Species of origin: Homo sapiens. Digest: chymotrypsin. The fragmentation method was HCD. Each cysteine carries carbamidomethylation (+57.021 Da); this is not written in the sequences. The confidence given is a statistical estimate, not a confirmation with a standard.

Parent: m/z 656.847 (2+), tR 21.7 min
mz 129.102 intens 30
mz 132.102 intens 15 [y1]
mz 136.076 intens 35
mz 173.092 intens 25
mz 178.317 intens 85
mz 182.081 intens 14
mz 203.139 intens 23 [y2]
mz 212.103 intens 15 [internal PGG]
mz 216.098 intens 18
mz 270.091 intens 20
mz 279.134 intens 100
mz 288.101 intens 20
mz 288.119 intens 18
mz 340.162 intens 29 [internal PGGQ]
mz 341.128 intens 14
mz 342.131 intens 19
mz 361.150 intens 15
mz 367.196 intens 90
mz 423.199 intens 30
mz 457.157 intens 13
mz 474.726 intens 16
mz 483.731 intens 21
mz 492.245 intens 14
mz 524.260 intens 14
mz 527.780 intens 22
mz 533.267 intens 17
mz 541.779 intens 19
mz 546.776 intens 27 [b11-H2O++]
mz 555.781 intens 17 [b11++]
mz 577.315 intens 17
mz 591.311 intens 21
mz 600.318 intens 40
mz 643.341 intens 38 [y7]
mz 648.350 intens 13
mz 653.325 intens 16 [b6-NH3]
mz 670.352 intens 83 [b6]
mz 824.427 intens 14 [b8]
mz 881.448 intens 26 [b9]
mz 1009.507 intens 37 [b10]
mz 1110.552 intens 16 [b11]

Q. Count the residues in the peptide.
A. Residue count: 13.

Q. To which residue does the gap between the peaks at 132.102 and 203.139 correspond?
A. gap=71.037; residue=alanine (A); residue mass=71.037

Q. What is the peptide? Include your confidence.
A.
1. KLGNQEPGGQTAL [99%]

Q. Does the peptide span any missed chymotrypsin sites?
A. Yes, 1; the enzyme did not cut after L2.

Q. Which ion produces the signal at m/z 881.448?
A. At m/z 881.448 the ion is b9, which denotes the first 9 residues (KLGNQEPGG), charge 1+.

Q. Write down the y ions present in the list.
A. y1, y2 and y7.